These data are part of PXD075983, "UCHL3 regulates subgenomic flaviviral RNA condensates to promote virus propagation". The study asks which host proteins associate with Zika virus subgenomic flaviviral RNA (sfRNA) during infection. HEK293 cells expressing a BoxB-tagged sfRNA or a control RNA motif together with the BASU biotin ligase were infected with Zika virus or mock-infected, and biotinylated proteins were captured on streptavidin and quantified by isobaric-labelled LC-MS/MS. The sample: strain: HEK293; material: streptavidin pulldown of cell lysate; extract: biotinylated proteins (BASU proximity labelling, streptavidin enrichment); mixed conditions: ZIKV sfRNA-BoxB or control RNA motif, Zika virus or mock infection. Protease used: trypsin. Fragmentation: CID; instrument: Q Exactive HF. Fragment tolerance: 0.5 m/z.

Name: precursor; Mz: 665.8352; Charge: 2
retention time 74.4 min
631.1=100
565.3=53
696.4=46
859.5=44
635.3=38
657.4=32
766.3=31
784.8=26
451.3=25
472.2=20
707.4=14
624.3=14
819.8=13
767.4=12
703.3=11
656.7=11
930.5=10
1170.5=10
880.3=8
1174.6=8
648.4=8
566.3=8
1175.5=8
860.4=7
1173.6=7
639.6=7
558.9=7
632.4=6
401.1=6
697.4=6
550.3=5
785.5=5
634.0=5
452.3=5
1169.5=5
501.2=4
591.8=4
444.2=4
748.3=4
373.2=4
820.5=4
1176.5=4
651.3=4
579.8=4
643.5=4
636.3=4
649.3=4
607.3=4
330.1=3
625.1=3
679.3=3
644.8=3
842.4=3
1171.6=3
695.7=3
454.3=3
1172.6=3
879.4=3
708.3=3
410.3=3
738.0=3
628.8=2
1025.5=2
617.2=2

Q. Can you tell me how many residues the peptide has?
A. Number of residues: 9.

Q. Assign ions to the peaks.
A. 451.3: y1; 565.3: y2; 696.4: y3; 859.5: y4; 930.5: y5; 501.2: y6(2+); 558.9: y7(2+); 330.1: b3; 401.1: b4; 472.2: b5; 635.3: b6; 766.3: b7; 880.3: b8; 679.3: y3-NH3; 842.4: y4-NH3; 454.3: b5-H2O; 617.2: b6-H2O; 748.3: b7-H2O; 373.2: a4; 444.2: a5; 607.3: a6; 656.7: parent-H2O(2+); 452.3: y1 isotope; 566.3: y2 isotope; 636.3: b6 isotope; 697.4: y3 isotope; 767.4: b7 isotope; 860.4: y4 isotope

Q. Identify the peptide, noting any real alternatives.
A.
1. DVDAAYMNK(tmtpro): 99%

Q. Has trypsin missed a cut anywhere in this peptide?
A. No site was missed.